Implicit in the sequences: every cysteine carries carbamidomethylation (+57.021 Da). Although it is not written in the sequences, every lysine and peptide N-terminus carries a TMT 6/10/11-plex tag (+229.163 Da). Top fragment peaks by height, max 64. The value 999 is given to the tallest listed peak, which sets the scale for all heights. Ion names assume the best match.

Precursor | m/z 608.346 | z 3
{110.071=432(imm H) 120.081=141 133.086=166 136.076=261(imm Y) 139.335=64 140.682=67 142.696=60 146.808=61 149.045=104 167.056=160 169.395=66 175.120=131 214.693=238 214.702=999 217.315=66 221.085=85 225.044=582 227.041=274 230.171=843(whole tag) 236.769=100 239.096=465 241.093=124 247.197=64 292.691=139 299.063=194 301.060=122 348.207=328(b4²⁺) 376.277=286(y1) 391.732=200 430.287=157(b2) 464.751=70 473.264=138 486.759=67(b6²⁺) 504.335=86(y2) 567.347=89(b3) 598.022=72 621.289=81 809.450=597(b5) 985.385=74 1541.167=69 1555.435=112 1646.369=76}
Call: ISHQNYIAYQK, 99%
PTMs: only the fixed ones; Theoretical neutral mass: 1822.0143 Da; Matched intensity: 37%; Backbone bonds with an ion: 7 of 10; Protein: Ubiquitin carboxyl-terminal hydrolase 48 (USP48, Q86UV5); Location: 919-929; Residues whose order the peaks leave open: I1-S2, I7-Y9

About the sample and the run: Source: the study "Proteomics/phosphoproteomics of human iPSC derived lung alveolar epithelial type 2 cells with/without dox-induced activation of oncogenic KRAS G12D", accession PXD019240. The sample was obtained from Homo sapiens. Recorded for this sample: strain: iPSC line with NKX2-1 GFP and SFTPC tdTomato reporters; material: iPSC-derived alveolar epithelial type 2 cells; genotype: doxycycline-inducible KRAS G12D in AAVS1; extract: whole proteome; tmt mix: doxycycline vs vehicle. Peptides were produced with trypsin as the protease. These spectra were measured on Q Exactive HF-X. Fragment m/z values are singly charged equivalents where a charge could be assigned, and as recorded otherwise.